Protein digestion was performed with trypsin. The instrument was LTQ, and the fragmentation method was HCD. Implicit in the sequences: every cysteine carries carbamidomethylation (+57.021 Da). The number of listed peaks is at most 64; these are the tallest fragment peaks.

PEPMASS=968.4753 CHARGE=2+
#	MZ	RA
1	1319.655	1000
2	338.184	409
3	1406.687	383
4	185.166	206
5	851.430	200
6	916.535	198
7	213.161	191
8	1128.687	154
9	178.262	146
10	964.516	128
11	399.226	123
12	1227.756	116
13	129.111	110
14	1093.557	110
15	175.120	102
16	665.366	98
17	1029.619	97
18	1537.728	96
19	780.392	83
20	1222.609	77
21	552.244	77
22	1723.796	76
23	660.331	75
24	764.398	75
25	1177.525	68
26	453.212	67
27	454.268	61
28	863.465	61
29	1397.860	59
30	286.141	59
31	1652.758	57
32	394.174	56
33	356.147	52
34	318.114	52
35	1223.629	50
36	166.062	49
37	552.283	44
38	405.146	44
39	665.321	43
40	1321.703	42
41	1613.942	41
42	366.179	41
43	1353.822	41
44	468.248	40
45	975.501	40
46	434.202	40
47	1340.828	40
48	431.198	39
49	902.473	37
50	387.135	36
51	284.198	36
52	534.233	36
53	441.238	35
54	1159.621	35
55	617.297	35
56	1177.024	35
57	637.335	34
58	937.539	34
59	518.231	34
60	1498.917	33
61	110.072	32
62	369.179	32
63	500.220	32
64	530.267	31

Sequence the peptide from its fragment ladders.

The precursor ion at m/z 968.4753 carries charge 2+, so its neutral mass is 1934.936 Da.

y fragments, read from the C-terminus, starting with one water and one proton (19.018):
y1 175.120: +156.102 = R
y2 338.184: +163.064 = Y
y3 453.212: +115.028 = D
y4 552.283: +99.071 = V
y5 665.366: +113.083 = L/I
y6 780.392: +115.026 = D
y7 851.430: +71.038 = A
y8 964.516: +113.086 = L/I
y9 1093.557: +129.041 = E
y10 1222.609: +129.052 = E
y11 1319.655: +97.046 = P
y12 1406.687: +87.032 = S
y13 1537.728: +131.041 = M
y14 1652.758: +115.030 = D
y15 1723.796: +71.038 = A
Remaining mass between the last y ion and MH+: 212.15 = a mass that would fit L/I + V

b ions: N-terminus first, starting mass one proton (1.007):
b2 213.161: +212.154 = a mass that would fit L/I + V
b3 284.198: +71.037 = A
b4 399.226: +115.028 = D
b5 530.267: +131.041 = M
b6 617.297: +87.030 = S

Together the steps give [gap 212.154]ADMSPEELADLVDYR, with each open stretch written as its mass. Any L could be I.

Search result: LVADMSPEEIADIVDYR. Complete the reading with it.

212.154: LV, 212.152 by calculation
The peptide's calculated mass is 1934.930 Da.

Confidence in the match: firm
Peak labels:
* 175.120 = y1
* 338.184 = y2
* 453.212 = y3
* 552.283 = y4
* 665.366 = y5
* 780.392 = y6
* 851.430 = y7
* 964.516 = y8
* 1093.557 = y9
* 1222.609 = y10
* 1319.655 = y11
* 660.331 = y11^2+
* 1406.687 = y12
* 1537.728 = y13
* 1652.758 = y14
* 1723.796 = y15
* 213.161 = b2
* 284.198 = b3
* 399.226 = b4
* 530.267 = b5
* 617.297 = b6
* 185.166 = a2
* 286.141 = internal-VAD
* 318.114 = internal-ADM
* 356.147 = internal-PEE
* 405.146 = internal-ADMS